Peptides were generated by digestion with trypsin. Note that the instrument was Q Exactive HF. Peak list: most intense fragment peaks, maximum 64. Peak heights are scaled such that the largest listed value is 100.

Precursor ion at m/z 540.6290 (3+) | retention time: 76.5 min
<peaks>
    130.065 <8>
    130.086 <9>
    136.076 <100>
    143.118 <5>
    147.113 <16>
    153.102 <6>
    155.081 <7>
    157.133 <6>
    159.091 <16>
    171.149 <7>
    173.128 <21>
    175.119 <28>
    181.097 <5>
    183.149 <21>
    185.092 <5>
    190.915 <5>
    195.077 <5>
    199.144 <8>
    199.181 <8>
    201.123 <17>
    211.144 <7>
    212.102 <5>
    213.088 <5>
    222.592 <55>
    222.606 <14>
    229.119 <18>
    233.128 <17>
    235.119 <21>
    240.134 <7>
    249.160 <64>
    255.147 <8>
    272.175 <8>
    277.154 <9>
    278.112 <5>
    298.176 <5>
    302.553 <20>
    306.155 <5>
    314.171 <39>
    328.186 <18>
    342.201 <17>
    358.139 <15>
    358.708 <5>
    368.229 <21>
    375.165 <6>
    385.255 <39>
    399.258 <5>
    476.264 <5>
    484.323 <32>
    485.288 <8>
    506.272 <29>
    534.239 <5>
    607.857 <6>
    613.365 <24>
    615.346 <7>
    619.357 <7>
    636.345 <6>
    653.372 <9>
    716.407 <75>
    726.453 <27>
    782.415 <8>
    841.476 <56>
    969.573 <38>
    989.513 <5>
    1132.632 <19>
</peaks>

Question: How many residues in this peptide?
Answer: Peptide length = 13 residues.

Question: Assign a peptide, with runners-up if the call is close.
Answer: {"LYNPYKDLEVPIR": 0.99}

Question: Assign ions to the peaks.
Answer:
136.076  Imm-Y
249.160  a2
841.476  y7
385.255  y3
969.573  y8
484.323  y4
175.119  y1
726.453  y6
613.365  y5
368.229  y3-NH3
183.149  int(PI-CO)
1132.632  y9
229.119  int(DL)
201.123  int(DL-CO)
342.201  int(LEV)
277.154  b2
485.288  y8++
211.144  int(PI)
615.346  y10++
375.165  int(YNP)
989.513  b8-H2O
212.102  int(NP)
278.112  int(YN)

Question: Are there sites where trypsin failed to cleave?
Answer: The number of missed sites is 1: after K6.

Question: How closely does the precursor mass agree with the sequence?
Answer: Calc. m/z 540.6312, error -4.1 ppm.